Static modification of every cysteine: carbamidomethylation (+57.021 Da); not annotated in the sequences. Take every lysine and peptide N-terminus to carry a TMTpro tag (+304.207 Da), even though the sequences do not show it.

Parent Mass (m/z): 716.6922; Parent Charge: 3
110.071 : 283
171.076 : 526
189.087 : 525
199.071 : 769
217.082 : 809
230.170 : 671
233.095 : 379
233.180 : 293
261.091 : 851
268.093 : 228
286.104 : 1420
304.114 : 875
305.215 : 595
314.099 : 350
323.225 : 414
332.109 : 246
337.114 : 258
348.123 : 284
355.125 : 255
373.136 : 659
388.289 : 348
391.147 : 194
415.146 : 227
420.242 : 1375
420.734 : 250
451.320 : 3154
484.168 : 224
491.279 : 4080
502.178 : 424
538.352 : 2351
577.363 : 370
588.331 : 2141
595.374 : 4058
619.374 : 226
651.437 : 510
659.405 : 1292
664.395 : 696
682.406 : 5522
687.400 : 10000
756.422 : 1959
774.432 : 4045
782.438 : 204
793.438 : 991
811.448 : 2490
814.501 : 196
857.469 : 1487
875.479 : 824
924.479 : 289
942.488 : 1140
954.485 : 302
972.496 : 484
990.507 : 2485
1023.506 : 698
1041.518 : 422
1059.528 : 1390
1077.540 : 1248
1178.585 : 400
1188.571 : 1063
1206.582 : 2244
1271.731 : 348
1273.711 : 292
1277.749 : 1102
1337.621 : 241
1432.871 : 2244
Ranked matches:
1. DAPVSTDSEMESGSK - 99%
PTMs: only the fixed ones; Theoretical neutral mass: 2147.0549 Da; From protein: Rho GTPase activating protein 25 (Arhgap25, A0A8I6A5M6); Species: Rattus norvegicus; Measured neutral mass: 2147.055 Da
Peak annotations: b4 687.400 | y4 682.406 | b2 491.279 | y3 595.374 | b5 774.432 | y1 451.320 | y5 811.448 | b7 990.507 | y2 538.352 | b9 1206.582 | b3 588.331 | b5-H2O 756.422 | b6-H2O 857.469 | internal STD-H2O 286.104 | b8-H2O 1059.528 | b1 420.242 | a4 659.405 | b8 1077.540 | y6 942.488 | b9-H2O 1188.571 | y5-H2O 793.438 | internal STD 304.114 | internal EM 261.091 | b6 875.479 | internal TD 217.082 | internal TD-H2O 199.071 | y4-H2O 664.395 | whole tag 305.215 | internal ST-H2O 171.076 | internal ST 189.087 | b7-H2O 972.496 | a9 1178.585 | internal EM-CO 233.095 | y3-H2O 577.363 | internal DSE-H2O 314.099 | y6-H2O 924.479 | internal SEM 348.123 | internal DSE 332.109 | b10 1337.621 | internal STDS 391.147

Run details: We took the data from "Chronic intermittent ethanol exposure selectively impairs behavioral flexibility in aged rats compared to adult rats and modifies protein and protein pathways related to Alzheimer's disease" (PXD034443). Sample origin: Rattus norvegicus. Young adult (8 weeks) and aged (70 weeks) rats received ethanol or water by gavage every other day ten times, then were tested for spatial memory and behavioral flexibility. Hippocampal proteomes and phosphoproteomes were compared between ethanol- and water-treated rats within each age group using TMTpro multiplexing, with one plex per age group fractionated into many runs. Recorded for this sample: material: hippocampus; time: young adult (8 weeks old at start); tmt mix: ethanol gavage and water gavage rats; fraction: 10. The proteins had been digested by trypsin. The peptides were measured on Q Exactive HF.